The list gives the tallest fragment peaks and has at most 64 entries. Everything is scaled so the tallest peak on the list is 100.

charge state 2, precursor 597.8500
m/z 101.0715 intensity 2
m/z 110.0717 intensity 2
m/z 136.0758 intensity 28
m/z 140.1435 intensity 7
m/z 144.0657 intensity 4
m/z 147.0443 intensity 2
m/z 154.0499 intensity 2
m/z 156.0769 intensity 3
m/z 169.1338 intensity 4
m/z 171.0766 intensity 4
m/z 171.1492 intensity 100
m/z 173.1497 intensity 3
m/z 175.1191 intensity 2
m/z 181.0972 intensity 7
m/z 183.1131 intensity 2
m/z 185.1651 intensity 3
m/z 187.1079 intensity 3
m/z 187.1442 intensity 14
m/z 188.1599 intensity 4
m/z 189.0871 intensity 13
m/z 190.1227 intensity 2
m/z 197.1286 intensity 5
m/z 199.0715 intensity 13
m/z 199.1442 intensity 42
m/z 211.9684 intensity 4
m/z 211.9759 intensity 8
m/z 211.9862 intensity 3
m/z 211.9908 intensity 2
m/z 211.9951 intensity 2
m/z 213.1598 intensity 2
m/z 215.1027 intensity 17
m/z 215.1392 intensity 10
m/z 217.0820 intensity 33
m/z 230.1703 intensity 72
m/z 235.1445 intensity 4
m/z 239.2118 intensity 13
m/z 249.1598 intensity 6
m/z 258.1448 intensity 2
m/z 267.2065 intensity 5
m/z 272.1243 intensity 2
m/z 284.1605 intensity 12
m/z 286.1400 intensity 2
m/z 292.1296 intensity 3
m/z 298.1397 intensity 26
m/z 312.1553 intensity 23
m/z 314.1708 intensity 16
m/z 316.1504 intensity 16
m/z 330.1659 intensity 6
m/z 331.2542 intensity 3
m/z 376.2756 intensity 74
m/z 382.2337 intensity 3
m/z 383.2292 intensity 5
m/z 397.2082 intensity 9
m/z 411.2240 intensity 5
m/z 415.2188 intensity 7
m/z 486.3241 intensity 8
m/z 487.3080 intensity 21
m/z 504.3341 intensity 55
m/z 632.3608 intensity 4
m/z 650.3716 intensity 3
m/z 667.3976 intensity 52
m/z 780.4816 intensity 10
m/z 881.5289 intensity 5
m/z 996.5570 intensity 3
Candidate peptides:
#1 VVDTLYQK(+229.16) (prob. 0.99)
Modifications: a TMT 6/10/11-plex tag on K8
Chemical formula: C52[13C]4H92N11[15N]O16
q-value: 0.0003
Protein: 26S proteasome non-ATPase regulatory subunit 11 (Rpn6, Q7KLV9)
Protein's organism: Drosophila melanogaster
Measured neutral mass: 1193.685 Da
Order not shown by the fragments: none
Assignments: 101.0715 (immonium Q), 136.0758 (immonium Y), 171.1492 (a2), 187.1079 (internal VD-CO), 187.1442 (internal TL-CO), 189.0871 (internal DT-CO), 197.1286 (internal TL-H2O), 199.0715 (internal DT-H2O), 199.1442 (b2), 215.1027 (internal VD), 215.1392 (internal TL), 217.0820 (internal DT), 230.1703 (intact tag), 292.1296 (internal YQ), 298.1397 (internal VDT-H2O), 312.1553 (internal DTL-H2O), 314.1708 (b3), 316.1504 (internal VDT), 330.1659 (internal DTL), 376.2756 (y1), 382.2337 (y4-NH3^2), 397.2082 (b4-H2O), 415.2188 (b4), 486.3241 (y2-H2O), 487.3080 (y2-NH3), 504.3341 (y2), 650.3716 (y3-NH3), 667.3976 (y3), 780.4816 (y4), 881.5289 (y5), 996.5570 (y6)

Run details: Source species: Drosophila melanogaster. The sample was digested using trypsin. Fragmentation used: HCD.